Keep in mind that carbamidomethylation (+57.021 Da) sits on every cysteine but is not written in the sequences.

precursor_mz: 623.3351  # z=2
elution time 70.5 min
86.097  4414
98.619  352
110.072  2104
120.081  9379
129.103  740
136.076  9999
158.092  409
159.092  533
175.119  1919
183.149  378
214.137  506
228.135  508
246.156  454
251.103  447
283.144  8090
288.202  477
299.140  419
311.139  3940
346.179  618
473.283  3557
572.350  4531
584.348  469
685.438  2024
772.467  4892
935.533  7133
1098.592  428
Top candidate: FYYSIVGAVAR
Confidence: 99%
Could also be: none found
PTMs: none
Molecular formula: C60H88N14O15
Share of listed intensity explained: 90%
Backbone bonds with an ion: 8 of 10
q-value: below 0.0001
Precursor neutral mass: 1244.656 Da
Residues the ladder does not order: G7-V9
Fragment matches: 175.119 y1, 246.156 y2, 473.283 y5, 572.350 y6, 685.438 y7, 772.467 y8, 935.533 y9, 1098.592 y10, 311.139 b2, 158.092 y1-NH3, 283.144 a2, 228.135 internal-VGA, 251.103 internal-YS, 86.097 Imm-L/I, 120.081 Imm-F, 136.076 Imm-Y

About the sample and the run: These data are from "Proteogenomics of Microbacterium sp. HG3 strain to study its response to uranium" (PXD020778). The sample material stems from Microbacterium sp. The sample: strain: HG3. The enzyme used for digestion was trypsin. Spectra were acquired on Q Exactive HF.